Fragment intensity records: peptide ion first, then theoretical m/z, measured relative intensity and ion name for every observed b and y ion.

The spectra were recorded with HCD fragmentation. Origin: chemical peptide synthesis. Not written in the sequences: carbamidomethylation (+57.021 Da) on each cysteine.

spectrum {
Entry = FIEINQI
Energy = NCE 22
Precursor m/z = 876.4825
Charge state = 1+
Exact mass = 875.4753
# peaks
[260.160,1999] <y2>
[261.160,1700] <b2>
[374.203,8798] <y3>
[390.202,8398] <b3>
[487.287,3701] <y4>
[503.286,3899] <b4>
[616.330,3501] <y5>
[617.329,5698] <b5>
[745.388,9999] <b6>
}

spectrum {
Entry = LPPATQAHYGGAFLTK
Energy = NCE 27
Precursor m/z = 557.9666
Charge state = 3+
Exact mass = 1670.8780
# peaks
[147.113,200] <y1>
[211.144,1200] <b2>
[248.160,300] <y2>
[647.333,600] <y12²⁺>
[656.328,100] <b13²⁺>
[682.852,400] <y13²⁺>
[693.393,400] <y7>
[731.378,9999] <y14²⁺>
[779.904,800] <y15²⁺>
[856.456,400] <y8>
[993.515,300] <y9>
[1064.552,100] <y10>
}

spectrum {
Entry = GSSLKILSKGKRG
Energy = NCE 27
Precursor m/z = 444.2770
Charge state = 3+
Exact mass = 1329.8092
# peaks
[145.061,2221] <b2>
[316.696,2221] <y6²⁺>
[373.238,1111] <y7²⁺>
[417.257,6664] <y4>
[429.780,3332] <y8²⁺>
[493.827,6664] <y9²⁺>
[545.352,1111] <y5>
[550.369,5556] <y10²⁺>
[586.356,2221] <b6>
[593.885,9999] <y11²⁺>
[632.384,2221] <y6>
[745.468,1111] <y7>
}

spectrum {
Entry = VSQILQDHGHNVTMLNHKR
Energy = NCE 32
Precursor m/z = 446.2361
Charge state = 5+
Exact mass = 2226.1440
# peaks
[175.119,6498] <y1>
[187.108,2600] <b2>
[220.640,1500] <y3²⁺>
[277.662,1000] <y4²⁺>
[303.214,2800] <y2>
[315.166,800] <b3>
[334.204,1200] <y5²⁺>
[399.724,2099] <y6²⁺>
[417.224,300] <y10³⁺>
[440.273,3601] <y3>
[450.248,3798] <y7²⁺>
[481.918,2300] <y12³⁺>
[499.782,1000] <y8²⁺>
[520.260,1899] <y13³⁺>
[520.924,800] <b14³⁺>
[554.316,8598] <y4>
[556.803,1300] <y9²⁺>
[558.283,1899] <b10²⁺>
[562.946,1600] <y14³⁺>
[600.641,4899] <y15³⁺>
[615.305,400] <b11²⁺>
[625.333,1500] <y10²⁺>
[638.336,1899] <y16³⁺>
[653.844,2500] <y11²⁺>
[667.400,8398] <y5>
[722.373,5000] <y12²⁺>
[779.886,2300] <y13²⁺>
[780.883,1100] <b14²⁺>
[798.440,5898] <y6>
[843.916,1100] <y14²⁺>
[899.488,9999] <y7>
[998.556,1400] <y8>
[1112.599,1500] <y9>
}

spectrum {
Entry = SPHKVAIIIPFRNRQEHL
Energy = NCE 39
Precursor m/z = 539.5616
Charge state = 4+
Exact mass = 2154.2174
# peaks
[132.102,1100] <y1>
[185.092,600] <b2>
[269.161,900] <y2>
[310.679,200] <b6²⁺>
[322.151,600] <b3>
[367.221,400] <b7²⁺>
[399.548,300] <y9³⁺>
[450.246,200] <b4>
[526.262,200] <y4>
[550.291,100] <y8²⁺>
[598.818,9999] <y9²⁺>
[620.352,1000] <b6>
[655.360,3999] <y10²⁺>
[711.902,3999] <y11²⁺>
[733.436,700] <b7>
[768.444,700] <y12²⁺>
[796.406,200] <y6>
[803.962,1300] <y13²⁺>
[846.520,200] <b8>
[853.497,800] <y14²⁺>
[917.544,400] <y15²⁺>
[1196.628,200] <y9>
}

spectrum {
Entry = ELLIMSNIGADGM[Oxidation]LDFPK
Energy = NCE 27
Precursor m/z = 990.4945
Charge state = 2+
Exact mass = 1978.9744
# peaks
[147.113,300] <y1>
[243.134,5097] <b2>
[244.166,3501] <y2>
[356.218,7499] <b3>
[391.234,2199] <y3>
[469.302,2600] <b4>
[506.261,1100] <y4>
[600.343,1200] <b5>
[619.345,500] <y5>
[687.375,300] <b6>
[766.380,500] <y6>
[801.417,1100] <b7>
[812.889,800] <y15²⁺>
[823.402,1700] <y7>
[914.502,1500] <b8>
[938.429,1600] <y8>
[1009.466,1800] <y9>
[1066.487,9999] <y10>
[1179.571,2700] <y11>
[1293.614,1800] <y12>
[1380.646,4799] <y13>
[1511.687,4899] <y14>
[1624.771,800] <y15>
}

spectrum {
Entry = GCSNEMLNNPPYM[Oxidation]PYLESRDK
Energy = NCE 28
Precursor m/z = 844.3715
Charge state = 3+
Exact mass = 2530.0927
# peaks
[147.113,400] <y1>
[218.059,1200] <b2>
[305.091,100] <b3>
[374.203,100] <y6²⁺>
[504.261,1899] <y8²⁺>
[505.273,500] <y4>
[548.177,600] <b5>
[577.779,600] <y9²⁺>
[634.315,500] <y5>
[679.217,100] <b6>
[707.837,700] <y11²⁺>
[747.400,700] <y6>
[756.364,9999] <y12²⁺>
[792.302,200] <b7>
[813.385,1300] <y13²⁺>
[870.406,1500] <y14²⁺>
[926.949,1899] <y15²⁺>
[992.469,1999] <y16²⁺>
[1007.516,2099] <y8>
[1020.387,500] <b9>
[1056.990,500] <y17²⁺>
[1114.012,700] <y18²⁺>
[1154.551,200] <y9>
[1157.528,1800] <y19²⁺>
[1511.720,200] <y12>
}

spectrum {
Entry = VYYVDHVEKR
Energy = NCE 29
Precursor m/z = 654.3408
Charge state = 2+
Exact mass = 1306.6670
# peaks
[175.119,2400] <y1>
[263.139,7001] <b2>
[303.214,3601] <y2>
[334.696,1600] <y5²⁺>
[392.209,800] <y6²⁺>
[426.202,3200] <b3>
[432.257,1200] <y3>
[441.743,2199] <y7²⁺>
[523.275,9999] <y8²⁺>
[525.271,400] <b4>
[531.325,1700] <y4>
[604.807,7201] <y9²⁺>
[640.298,400] <b5>
[668.384,6098] <y5>
[777.357,1000] <b6>
[783.411,7099] <y6>
[876.425,800] <b7>
[882.479,5400] <y7>
[1005.468,1400] <b8>
[1045.542,8100] <y8>
[1133.563,500] <b9>
[1208.606,1000] <y9>
}

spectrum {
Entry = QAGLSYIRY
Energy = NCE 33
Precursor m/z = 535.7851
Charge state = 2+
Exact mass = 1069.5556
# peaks
[182.081,500] <y1>
[200.103,1100] <b2>
[257.124,500] <b3>
[338.182,1400] <y2>
[370.208,100] <b4>
[436.237,600] <y7²⁺>
[445.248,2300] <b8²⁺>
[451.266,1999] <y3>
[614.330,3300] <y4>
[701.362,9999] <y5>
[814.446,900] <y6>
[871.467,6699] <y7>
[942.504,1600] <y8>
}

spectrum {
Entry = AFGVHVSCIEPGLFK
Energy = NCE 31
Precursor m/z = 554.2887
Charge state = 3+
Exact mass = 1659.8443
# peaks
[147.113,1000] <y1>
[219.113,1500] <b2>
[281.173,1300] <y5²⁺>
[294.181,1800] <y2>
[407.265,400] <y3>
[429.700,300] <b8²⁺>
[464.287,900] <y4>
[512.262,500] <b5>
[561.340,9999] <y5>
[611.330,700] <b6>
[643.832,1999] <y11²⁺>
[690.382,1500] <y6>
[693.366,100] <y12²⁺>
[698.362,600] <b7>
[721.877,2600] <y13²⁺>
[795.411,900] <y14²⁺>
[803.466,800] <y7>
[858.393,2500] <b8>
[963.497,600] <y8>
[971.477,900] <b9>
[1050.529,2500] <y9>
[1100.519,300] <b10>
[1149.597,1500] <y10>
[1286.656,100] <y11>
}